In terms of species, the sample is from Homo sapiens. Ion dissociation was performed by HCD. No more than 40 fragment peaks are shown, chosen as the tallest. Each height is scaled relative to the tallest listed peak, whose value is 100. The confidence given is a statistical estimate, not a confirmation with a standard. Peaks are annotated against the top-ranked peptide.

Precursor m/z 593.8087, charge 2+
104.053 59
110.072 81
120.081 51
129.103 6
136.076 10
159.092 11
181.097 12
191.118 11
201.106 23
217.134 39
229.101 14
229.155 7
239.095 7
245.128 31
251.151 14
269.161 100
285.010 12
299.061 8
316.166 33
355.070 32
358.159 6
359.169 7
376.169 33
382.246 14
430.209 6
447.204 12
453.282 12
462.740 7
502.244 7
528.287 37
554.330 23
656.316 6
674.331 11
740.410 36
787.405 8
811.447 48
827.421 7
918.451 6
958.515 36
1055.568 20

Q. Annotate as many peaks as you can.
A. {"104.053": "immonium M", "110.072": "immonium H", "120.081": "immonium F", "159.092": "immonium W", "201.106": "a2", "217.134": "int(PF-CO)", "229.101": "b2", "245.128": "int(PF)", "251.151": "y2-H2O", "269.161": "y2", "316.166": "int(PFA)", "358.159": "b3-H2O", "359.169": "int(AWT)", "376.169": "b3", "382.246": "y3", "430.209": "int(AWTA)", "447.204": "b4", "453.282": "y4", "502.244": "int(PFAW)", "528.287": "y9²⁺", "554.330": "y5", "674.331": "int(PFAWTA)", "740.410": "y6", "811.447": "y7", "918.451": "b8", "958.515": "y8", "1055.568": "y9"}

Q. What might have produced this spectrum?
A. MPFAWTAIHL (99%)

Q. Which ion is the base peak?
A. The signal at m/z 269.161 is annotated y2: the last 2 residues (HL), charge 1+.

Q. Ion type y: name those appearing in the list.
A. y2, y3, y4, y5, y6, y7, y8 and y9.

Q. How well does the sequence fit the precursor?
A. Calculation gives m/z 593.8075, hence an error of +2.0 ppm.